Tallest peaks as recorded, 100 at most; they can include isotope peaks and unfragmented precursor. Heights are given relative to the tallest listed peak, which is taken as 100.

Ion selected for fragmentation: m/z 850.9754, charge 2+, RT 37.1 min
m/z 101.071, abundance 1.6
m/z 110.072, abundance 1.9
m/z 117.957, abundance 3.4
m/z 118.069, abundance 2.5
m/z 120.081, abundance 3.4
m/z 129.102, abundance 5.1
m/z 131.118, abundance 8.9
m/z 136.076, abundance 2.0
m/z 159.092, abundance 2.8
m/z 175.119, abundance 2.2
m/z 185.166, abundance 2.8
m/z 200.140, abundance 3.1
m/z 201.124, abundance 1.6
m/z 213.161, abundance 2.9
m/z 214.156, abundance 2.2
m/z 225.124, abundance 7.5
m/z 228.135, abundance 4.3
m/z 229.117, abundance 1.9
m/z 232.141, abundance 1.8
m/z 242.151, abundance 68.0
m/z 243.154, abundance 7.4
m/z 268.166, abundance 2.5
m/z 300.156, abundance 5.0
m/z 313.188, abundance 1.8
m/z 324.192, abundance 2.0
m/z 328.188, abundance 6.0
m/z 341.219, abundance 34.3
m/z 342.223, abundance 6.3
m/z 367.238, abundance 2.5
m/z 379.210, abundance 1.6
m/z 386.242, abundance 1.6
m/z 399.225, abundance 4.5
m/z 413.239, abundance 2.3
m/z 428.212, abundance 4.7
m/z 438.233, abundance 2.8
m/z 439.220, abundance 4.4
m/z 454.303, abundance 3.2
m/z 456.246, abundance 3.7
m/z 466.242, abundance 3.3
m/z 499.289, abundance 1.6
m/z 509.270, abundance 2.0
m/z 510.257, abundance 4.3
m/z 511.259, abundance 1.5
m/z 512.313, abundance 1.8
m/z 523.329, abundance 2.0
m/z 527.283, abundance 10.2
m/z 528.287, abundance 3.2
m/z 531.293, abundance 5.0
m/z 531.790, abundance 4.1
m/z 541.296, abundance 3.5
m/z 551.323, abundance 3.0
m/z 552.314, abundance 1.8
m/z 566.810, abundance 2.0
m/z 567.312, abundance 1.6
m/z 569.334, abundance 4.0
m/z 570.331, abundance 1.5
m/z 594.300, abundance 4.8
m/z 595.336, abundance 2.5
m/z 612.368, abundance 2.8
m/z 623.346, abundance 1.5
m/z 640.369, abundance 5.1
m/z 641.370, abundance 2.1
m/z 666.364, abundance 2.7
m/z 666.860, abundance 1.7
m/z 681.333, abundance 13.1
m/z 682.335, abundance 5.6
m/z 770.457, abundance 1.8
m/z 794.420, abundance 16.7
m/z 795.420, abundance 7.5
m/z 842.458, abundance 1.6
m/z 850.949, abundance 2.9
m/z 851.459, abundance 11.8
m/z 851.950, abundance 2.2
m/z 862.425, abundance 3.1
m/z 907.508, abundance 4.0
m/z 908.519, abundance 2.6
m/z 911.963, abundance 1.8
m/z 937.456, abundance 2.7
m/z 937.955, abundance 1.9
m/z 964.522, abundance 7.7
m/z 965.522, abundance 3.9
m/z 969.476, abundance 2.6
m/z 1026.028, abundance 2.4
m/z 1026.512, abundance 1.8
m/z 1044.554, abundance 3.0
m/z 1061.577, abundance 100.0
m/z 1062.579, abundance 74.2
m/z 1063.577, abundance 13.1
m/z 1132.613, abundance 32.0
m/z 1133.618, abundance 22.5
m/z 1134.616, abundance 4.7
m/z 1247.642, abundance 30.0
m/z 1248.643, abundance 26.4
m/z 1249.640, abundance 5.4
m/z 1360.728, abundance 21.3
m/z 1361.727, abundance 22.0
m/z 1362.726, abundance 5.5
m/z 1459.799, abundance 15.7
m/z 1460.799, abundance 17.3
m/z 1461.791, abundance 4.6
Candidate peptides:
1. IQVLDAPGIISGASFGR	very strong
Formula: C76H125N21O23; Theoretical neutral mass: 1699.9257 Da; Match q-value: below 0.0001; From protein: GTP1/OBG family:ATP/GTP-binding site motif A (P-loop):TGS domain:Small GTP-binding protein domain (MMP1443, Q6LXA9); Residues: 116-132; Precursor neutral mass: 1699.936 Da
Annotation:
- imm. Q, 101.071
- imm. F, 120.081
- y1, 175.119
- internal VL-CO, 185.166
- internal QV-CO, 200.140
- internal IS, 201.124
- internal VL, 213.161
- a2, 214.156
- b2-NH3, 225.124
- internal QV, 228.135
- y2, 232.141
- b2, 242.151
- b2 13C, 243.154
- internal PGI, 268.166
- internal LDA, 300.156
- b3-NH3, 324.192
- internal VLD, 328.188
- b3, 341.219
- b3 13C, 342.223
- y3, 379.210
- internal VLDA, 399.225
- b4, 454.303
- internal QVLD, 456.246
- y4, 466.242
- y11^2, 531.293
- y11^2 13C, 531.790
- b5-H2O, 551.323
- y12^2, 566.810
- y12^2 13C, 567.312
- b5, 569.334
- b5 13C, 570.331
- y6, 594.300
- b6-NH3, 623.346
- b6, 640.369
- b6 13C, 641.370
- y7, 681.333
- y7 13C, 682.335
- y8, 794.420
- y8 13C, 795.420
- precursor-NH3^2, 842.458
- y9, 907.508
- y9 13C, 908.519
- y10, 964.522
- y10 13C, 965.522
- y11-NH3, 1044.554
- y11, 1061.577
- y11 13C, 1062.579
- y11 13C2, 1063.577
- y12, 1132.613
- y12 13C, 1133.618
- y12 13C2, 1134.616
- y13, 1247.642
- y13 13C, 1248.643
- y13 13C2, 1249.640
- y14, 1360.728
- y14 13C, 1361.727
- y14 13C2, 1362.726
- y15, 1459.799
- y15 13C, 1460.799
- y15 13C2, 1461.791

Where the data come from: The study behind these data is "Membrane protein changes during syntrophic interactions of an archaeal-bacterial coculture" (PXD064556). The study's record names Nitratidesulfovibrio vulgaris str. Hildenborough and Methanococcus maripaludis S2. Sample details: treatment: monoculture; material: whole cells; medium: CCMA medium, anaerobic, 37 °C; time: stationary phase. Proteins were subjected to digestion with trypsin. Acquisition details: instrument Orbitrap Exploris 480, fragmentation HCD.